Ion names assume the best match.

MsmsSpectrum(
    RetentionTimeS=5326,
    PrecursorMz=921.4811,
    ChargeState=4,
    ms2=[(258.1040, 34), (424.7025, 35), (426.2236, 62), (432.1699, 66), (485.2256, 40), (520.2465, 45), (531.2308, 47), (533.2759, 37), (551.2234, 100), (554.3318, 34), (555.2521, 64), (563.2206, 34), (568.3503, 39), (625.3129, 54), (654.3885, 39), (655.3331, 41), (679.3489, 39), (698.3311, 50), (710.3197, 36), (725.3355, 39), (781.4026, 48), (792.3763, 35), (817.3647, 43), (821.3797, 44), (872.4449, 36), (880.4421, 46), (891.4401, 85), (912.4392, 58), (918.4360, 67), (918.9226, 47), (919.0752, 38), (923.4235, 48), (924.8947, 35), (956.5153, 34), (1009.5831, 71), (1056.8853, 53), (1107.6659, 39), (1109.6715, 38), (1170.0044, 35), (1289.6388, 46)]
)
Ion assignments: 551.2234 (y4), 891.4401 (y7), 781.4026 (y13++), 880.4421 (y15++), 1107.6659 (b10), 792.3763 (y6)
Likeliest peptide: ALQQPLMLIVPDVQDVYTPLETDVIVQLSEC[Carbamidomethyl]R
How sure: 60%
Could also be: other 40%
Observed mass: 3681.895 Da

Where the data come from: Source organism: Arabidopsis thaliana. The study asks how the kinetochore protein KNL2 is degraded in Arabidopsis and tests the role of the APC/C ubiquitin ligase. Tagged KNL2 was affinity-purified from Arabidopsis suspension cells, and the co-purified proteins were identified by gel-based LC-MS/MS to find interaction partners, including ubiquitin-pathway proteins. The proteins had been digested by trypsin. The instrument used was maXis.